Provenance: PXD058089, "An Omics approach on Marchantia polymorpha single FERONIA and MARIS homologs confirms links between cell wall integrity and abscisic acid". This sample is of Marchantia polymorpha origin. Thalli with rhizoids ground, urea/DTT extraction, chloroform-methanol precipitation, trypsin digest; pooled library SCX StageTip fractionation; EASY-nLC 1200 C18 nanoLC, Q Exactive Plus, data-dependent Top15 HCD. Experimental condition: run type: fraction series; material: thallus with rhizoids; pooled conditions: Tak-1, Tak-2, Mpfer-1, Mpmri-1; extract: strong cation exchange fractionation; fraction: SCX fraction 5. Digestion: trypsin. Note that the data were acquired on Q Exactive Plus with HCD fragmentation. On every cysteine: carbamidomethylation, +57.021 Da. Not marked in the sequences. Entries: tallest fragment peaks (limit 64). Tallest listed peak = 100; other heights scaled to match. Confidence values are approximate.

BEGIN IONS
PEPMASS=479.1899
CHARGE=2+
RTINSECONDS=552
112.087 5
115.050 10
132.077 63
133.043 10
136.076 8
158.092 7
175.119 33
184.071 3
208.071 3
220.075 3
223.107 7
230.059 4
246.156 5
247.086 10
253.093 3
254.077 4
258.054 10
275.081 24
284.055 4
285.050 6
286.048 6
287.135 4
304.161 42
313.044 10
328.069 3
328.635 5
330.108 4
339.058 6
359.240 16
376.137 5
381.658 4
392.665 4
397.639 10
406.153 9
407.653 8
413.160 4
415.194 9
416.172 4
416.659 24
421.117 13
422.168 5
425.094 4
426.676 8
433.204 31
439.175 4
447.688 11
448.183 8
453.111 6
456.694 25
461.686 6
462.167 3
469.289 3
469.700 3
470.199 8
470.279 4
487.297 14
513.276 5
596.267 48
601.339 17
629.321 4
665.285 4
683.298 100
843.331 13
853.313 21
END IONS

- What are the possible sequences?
  * NCSYEER, probability 99%

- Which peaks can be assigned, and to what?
  175.119 y1+, 304.161 y2+, 433.204 y3+, 596.267 y4+, 683.298 y5+, 843.331 y6+, 422.168 y6++, 275.081 b2+, 158.092 y1-NH3+, 287.135 y2-NH3+, 415.194 y3-H2O+, 665.285 y5-H2O+, 413.160 y6-H2O++, 258.054 b2-NH3+, 247.086 a2+, 112.087 R-NH3 immonium, 133.043 C(cam) immonium, 136.076 Y immonium

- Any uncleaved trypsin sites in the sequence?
  Missed sites: 0.